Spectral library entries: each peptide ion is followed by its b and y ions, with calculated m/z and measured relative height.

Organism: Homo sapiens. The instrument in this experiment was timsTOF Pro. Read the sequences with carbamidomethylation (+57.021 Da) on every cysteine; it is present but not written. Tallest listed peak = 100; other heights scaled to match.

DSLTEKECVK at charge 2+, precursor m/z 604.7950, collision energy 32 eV
[406.212]=100 <y3>
[535.254]=95 <y4>
[663.349]=75 <y5>
[792.392]=93 <y6>
[893.440]=70 <y7>
[1006.524]=17 <y8>

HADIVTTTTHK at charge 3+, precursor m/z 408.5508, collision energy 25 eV
[209.103]=5 <b2>
[284.172]=39 <y2>
[324.130]=76 <b3>
[344.685]=5 <y6++>
[385.219]=19 <y3>
[420.217]=5 <b8++>
[437.214]=71 <b4>
[486.267]=36 <y4>
[536.283]=52 <b5>
[587.315]=24 <y5>
[637.330]=10 <b6>
[688.362]=100 <y6>
[787.431]=11 <y7>

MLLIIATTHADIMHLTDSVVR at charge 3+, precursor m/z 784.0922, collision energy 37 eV
[245.132]=28 <b2>
[358.216]=100 <b3>
[373.256]=18 <y3>
[460.288]=43 <y4>
[463.756]=9 <y8++>
[471.300]=58 <b4>
[529.277]=11 <y9++>
[575.315]=12 <y5>
[584.384]=25 <b5>
[585.819]=9 <y10++>
[590.823]=11 <b11++>
[655.421]=9 <b6>
[676.362]=42 <y6>
[678.851]=12 <y12++>
[747.380]=38 <y13++>
[756.469]=14 <b7>
[781.415]=4 <b14++>
[789.446]=30 <y7>
[797.904]=14 <y14++>
[837.957]=17 <b15++>
[848.428]=48 <y15++>
[883.946]=35 <y16++>
[888.481]=20 <b16++>
[926.505]=15 <y8>
[940.488]=68 <y17++>
[945.994]=9 <b17++>
[994.575]=18 <b9>
[997.030]=52 <y18++>
[1053.572]=22 <y19++>
[1057.546]=8 <y9>
[1110.115]=13 <y20++>
[1170.630]=11 <y10>
[1180.639]=4 <b11>
[1285.657]=11 <y11>
[1356.694]=9 <y12>
[1424.764]=5 <b13>
[1493.753]=4 <y13>
[1561.823]=4 <b14>

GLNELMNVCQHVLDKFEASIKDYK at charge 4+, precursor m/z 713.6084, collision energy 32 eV
[285.156]=12 <b3>
[310.176]=89 <y2>
[414.198]=41 <b4>
[425.203]=13 <y3>
[527.282]=42 <b5>
[553.298]=51 <y4>
[614.832]=14 <y10++>
[658.323]=12 <b6>
[672.346]=45 <y11++>
[753.414]=38 <y6>
[824.451]=12 <y7>
[876.432]=61 <b15++>
[910.981]=78 <y15++>
[949.966]=48 <b16++>
[953.494]=12 <y8>
[990.996]=92 <y16++>
[1040.530]=56 <y17++>
[1097.552]=100 <y18++>
[1150.064]=31 <b20++>
[1163.072]=34 <y19++>
[1296.582]=53 <b11>
[1343.684]=13 <y11>

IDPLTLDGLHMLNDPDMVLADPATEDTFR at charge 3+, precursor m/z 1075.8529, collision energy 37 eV
[468.725]=52 <y8++>
[540.303]=34 <b5>
[618.299]=55 <y11++>
[653.387]=32 <b6>
[768.414]=15 <b7>
[839.389]=70 <y7>
[839.393]=14 <y15++>
[880.930]=36 <b16++>
[936.442]=64 <y8>
[946.450]=73 <b17++>
[995.984]=63 <b18++>
[1051.469]=67 <y9>
[1052.526]=19 <b19++>
[1075.990]=66 <y19++>
[1088.045]=100 <b20++>
[1122.506]=62 <y10>
[1145.558]=15 <b21++>
[1229.573]=90 <y22++>
[1235.590]=15 <y11>
[1334.659]=16 <y12>
[1394.152]=67 <y25++>

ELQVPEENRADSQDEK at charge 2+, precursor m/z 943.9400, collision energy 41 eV
[371.193]=68 <b3>
[470.261]=70 <b4>
[567.314]=88 <b5>
[606.273]=50 <y5>
[721.300]=91 <y6>
[1281.607]=61 <b11>
[1417.619]=100 <y12>

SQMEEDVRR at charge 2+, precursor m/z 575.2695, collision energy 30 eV
[216.098]=45 <b2>
[331.220]=11 <y2>
[347.138]=11 <b3>
[430.288]=100 <y3>
[476.181]=24 <b4>
[605.224]=38 <b5>
[674.358]=54 <y5>
[720.250]=20 <b6>
[803.401]=22 <y6>
[819.319]=24 <b7>
[934.441]=20 <y7>
[975.420]=65 <b8>

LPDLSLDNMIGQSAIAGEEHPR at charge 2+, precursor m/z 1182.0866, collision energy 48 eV
[272.172]=40 <y2>
[754.398]=77 <b7>
[795.374]=100 <y7>
[908.458]=16 <y8>
[1364.692]=66 <y13>

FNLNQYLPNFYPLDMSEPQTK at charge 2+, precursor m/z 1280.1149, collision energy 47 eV
[147.113]=15 <y1>
[262.119]=59 <b2>
[473.272]=50 <y4>
[489.246]=58 <b4>
[602.314]=67 <y5>
[617.304]=100 <b5>
[689.346]=15 <y6>
[780.367]=67 <b6>
[893.452]=21 <b7>
[990.504]=21 <b8>
[1145.551]=52 <y10>
[1308.614]=41 <y11>
[1414.679]=17 <b11>
[1666.778]=32 <y14>

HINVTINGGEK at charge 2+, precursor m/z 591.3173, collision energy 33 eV
[251.150]=80 <b2>
[365.193]=12 <b3>
[390.198]=93 <y4>
[504.241]=100 <y5>
[617.325]=47 <y6>
[678.393]=27 <b6>
[718.373]=82 <y7>
[792.436]=25 <b7>
[817.441]=34 <y8>
[931.484]=41 <y9>
[1035.522]=60 <b10>
[1044.568]=29 <y10>

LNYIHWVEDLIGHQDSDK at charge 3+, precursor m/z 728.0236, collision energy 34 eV
[228.134]=37 <b2>
[262.140]=22 <y2>
[349.172]=24 <y3>
[365.162]=42 <y6++>
[391.198]=73 <b3>
[393.672]=45 <y7++>
[414.214]=57 <b6++>
[450.215]=26 <y8++>
[463.748]=58 <b7++>
[464.199]=38 <y4>
[506.757]=70 <y9++>
[528.269]=23 <b8++>
[564.270]=53 <y10++>
[585.783]=48 <b9++>
[592.257]=100 <y5>
[641.341]=10 <b5>
[642.325]=34 <b10++>
[678.326]=56 <y12++>
[727.377]=21 <b12++>
[729.316]=10 <y6>
[771.365]=36 <y13++>
[786.338]=82 <y7>
[827.420]=32 <b6>
[839.895]=50 <y14++>
[896.437]=63 <y15++>
[899.422]=50 <y8>
[960.966]=20 <b16++>
[977.968]=24 <y16++>
[1018.479]=64 <b17++>
[1034.990]=50 <y17++>
[1127.533]=26 <y10>
[1170.558]=21 <b9>
[1256.575]=58 <y11>
[1283.642]=42 <b10>

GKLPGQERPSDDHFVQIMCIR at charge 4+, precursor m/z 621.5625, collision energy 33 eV
[290.141]=65 <y4++>
[291.174]=32 <b6++>
[299.208]=78 <b3>
[448.234]=82 <y3>
[579.274]=34 <y4>
[602.310]=49 <y9++>
[640.815]=61 <b12++>
[659.823]=100 <y10++>
[692.358]=52 <y5>
[709.345]=70 <b13++>
[710.383]=41 <b7>
[809.379]=71 <y13++>
[820.417]=73 <y6>
[919.485]=95 <y7>
[1066.554]=43 <y8>
[1318.640]=48 <y10>

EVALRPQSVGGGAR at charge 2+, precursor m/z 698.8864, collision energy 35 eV
[516.289]=73 <y6>
[569.341]=31 <b5>
[603.321]=80 <y7>
[666.393]=49 <b6>
[731.379]=44 <y8>
[794.452]=22 <b7>
[828.432]=56 <y9>
[1037.574]=100 <b10>
[1222.654]=22 <b13>